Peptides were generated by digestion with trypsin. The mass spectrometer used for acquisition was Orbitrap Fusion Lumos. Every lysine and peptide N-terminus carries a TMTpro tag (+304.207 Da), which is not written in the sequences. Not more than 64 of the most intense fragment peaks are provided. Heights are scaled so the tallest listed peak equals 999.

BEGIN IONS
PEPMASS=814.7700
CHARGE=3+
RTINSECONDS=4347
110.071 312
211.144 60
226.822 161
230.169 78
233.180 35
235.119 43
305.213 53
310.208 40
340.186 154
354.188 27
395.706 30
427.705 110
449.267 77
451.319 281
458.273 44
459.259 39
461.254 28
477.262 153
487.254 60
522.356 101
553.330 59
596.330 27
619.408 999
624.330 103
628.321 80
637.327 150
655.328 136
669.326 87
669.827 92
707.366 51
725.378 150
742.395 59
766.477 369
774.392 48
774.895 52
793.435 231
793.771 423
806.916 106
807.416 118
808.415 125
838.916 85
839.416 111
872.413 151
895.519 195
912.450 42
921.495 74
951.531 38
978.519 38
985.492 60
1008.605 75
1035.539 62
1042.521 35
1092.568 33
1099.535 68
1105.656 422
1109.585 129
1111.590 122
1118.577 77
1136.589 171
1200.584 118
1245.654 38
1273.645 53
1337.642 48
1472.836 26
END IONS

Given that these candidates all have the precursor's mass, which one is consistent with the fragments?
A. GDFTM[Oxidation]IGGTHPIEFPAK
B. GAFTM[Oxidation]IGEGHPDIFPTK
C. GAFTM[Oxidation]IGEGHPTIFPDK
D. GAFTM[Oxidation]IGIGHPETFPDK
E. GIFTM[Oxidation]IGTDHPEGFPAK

A.

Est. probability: 99%
Peak labels: 110.071 is imm(H) | 211.144 is internal PI | 235.119 is internal HP | 305.213 is tag ion | 310.208 is y3(2+) | 340.186 is internal PIE | 449.267 is a2 | 451.319 is y1 | 477.262 is b2 | 487.254 is internal PIEF | 522.356 is y2 | 553.330 is y7(2+) | 596.330 is a3 | 619.408 is y3 | 624.330 is b3 | 669.326 is b10(2+) | 669.827 is b10(2+) 13C | 707.366 is b4-H2O | 725.378 is b4 | 766.477 is y4 | 774.392 is b12(2+) | 774.895 is b12(2+) 13C | 793.435 is precursor-CH4SO(3+) | 793.771 is precursor-CH4SO(3+) 13C | 808.415 is b5-CH4SO | 838.916 is b13(2+) | 839.416 is b13(2+) 13C | 872.413 is b5 | 895.519 is y5 | 912.450 is b14(2+) | 921.495 is b6-CH4SO | 978.519 is b7-CH4SO | 985.492 is b6 | 1008.605 is y6 | 1035.539 is b8-CH4SO | 1042.521 is b7 | 1099.535 is b8 | 1105.656 is y7 | 1136.589 is b9-CH4SO | 1200.584 is b9 | 1273.645 is b10-CH4SO | 1337.642 is b10